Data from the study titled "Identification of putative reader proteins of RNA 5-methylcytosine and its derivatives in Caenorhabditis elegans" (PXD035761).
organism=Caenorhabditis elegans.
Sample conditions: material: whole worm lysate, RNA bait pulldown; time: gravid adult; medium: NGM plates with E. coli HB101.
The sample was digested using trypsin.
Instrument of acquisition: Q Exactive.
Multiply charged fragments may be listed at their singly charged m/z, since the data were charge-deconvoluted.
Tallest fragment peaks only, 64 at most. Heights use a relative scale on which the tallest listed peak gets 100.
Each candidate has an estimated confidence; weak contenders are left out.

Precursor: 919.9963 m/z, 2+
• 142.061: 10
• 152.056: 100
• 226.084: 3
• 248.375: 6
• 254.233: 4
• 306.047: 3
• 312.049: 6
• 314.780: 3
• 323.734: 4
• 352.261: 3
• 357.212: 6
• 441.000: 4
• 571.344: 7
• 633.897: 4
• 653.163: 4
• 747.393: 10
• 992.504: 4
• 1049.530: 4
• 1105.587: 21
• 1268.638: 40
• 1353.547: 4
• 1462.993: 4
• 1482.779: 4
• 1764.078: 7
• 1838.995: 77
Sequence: KLDTIYGTTVANSSQLK
Certainty: 0.90
Elemental formula: C80H135N21O28
Calculated monoisotopic mass: 1837.9785 Da
Error: -0.3 ppm
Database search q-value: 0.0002
Protein's organism: Caenorhabditis elegans
Measured neutral mass: 1837.978 Da
Peak assignments: b3 at 357.212 | b5 at 571.344 | y7 at 747.393 | y11 at 1105.587 | y12 at 1268.638 | y14 at 1482.779